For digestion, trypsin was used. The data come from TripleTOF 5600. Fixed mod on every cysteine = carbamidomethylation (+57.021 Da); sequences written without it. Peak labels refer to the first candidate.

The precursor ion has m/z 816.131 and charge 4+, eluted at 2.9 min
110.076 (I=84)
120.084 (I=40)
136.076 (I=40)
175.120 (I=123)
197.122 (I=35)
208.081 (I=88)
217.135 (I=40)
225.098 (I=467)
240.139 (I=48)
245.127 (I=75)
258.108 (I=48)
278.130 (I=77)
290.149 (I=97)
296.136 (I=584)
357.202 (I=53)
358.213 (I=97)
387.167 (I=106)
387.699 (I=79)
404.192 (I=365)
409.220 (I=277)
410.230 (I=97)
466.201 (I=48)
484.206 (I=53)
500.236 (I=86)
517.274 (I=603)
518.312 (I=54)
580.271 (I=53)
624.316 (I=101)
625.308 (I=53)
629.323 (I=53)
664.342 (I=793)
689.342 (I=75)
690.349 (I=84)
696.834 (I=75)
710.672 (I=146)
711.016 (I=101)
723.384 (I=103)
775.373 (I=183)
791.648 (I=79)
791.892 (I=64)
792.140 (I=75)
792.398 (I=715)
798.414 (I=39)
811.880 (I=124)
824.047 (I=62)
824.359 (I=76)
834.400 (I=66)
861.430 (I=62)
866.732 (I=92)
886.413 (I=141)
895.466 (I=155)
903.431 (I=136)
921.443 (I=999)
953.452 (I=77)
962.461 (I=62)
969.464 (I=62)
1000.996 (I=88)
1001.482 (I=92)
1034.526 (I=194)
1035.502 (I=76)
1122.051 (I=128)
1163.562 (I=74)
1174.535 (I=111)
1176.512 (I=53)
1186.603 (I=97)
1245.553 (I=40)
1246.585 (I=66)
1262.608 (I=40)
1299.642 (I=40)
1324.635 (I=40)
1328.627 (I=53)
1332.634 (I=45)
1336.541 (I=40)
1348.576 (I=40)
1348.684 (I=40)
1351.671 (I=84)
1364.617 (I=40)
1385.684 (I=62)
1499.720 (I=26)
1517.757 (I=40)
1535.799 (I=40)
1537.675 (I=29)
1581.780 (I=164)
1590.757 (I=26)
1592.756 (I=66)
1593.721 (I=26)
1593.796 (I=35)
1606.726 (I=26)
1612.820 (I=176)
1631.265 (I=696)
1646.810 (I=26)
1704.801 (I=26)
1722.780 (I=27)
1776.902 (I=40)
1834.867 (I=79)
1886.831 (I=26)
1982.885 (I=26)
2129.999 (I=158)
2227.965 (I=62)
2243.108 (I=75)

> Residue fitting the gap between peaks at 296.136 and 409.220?
Taking the difference yields 113.084, in agreement with leucine or isoleucine (L/I), residue mass 113.084.

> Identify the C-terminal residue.
R (arginine).

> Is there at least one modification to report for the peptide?
Yes, it is modified: phosphorylation on S16.

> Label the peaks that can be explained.
175.120 is y1 +R | 290.149 is y2 +D | 404.192 is y3 +N | 517.274 is y4 +I | 664.342 is y5 +F | 792.398 is y6 +Q | 921.443 is y7 +E | 1034.526 is y8 +L | 1163.562 is y9 +E | 225.098 is b2 +SH | 296.136 is b3 +A | 409.220 is b4 +L | 895.466 is b8 | 1517.757 is b13 | 1646.810 is b14 +E | 2227.965 is b19 | 824.047 is b21^3 +LE | 866.732 is b22^3 +Q | 953.452 is b24^3 +FI | 387.167 is y3-NH3 | 775.373 is y6-NH3 | 387.699 is y6-H2O^2 | 903.431 is y7-H2O | 1000.996 is b18-H3PO4^2 | 2129.999 is b19-H3PO4 | 2243.108 is b20-H3PO4 | 1122.051 is b20-H3PO4^2 | 1364.617 is b23-NH3^2 | 791.648 is precursor-H3PO4^4 | 811.880 is precursor-NH3^4 | 1631.265 is precursor^2 | 217.135 is internal-PF-CO | 245.127 is internal-PF | 258.108 is internal-EQ | 358.213 is internal-LPF | 500.236 is internal-ELEQ | 624.316 is internal-PFLEH | 723.384 is internal-PFLEHV | 791.892 is precursor-H3PO4^4 M+1 | 792.140 is precursor-H3PO4^4 M+2

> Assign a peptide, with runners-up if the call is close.
- SHALPFLEHVKEEELS[+79.9663]GDELEQFINDR | firm, 99%

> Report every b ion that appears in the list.
b2, b3, b4, b8, b13, b14, b19, b21, b22 and b24.

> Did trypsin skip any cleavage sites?
1; cleavage was missed after K11.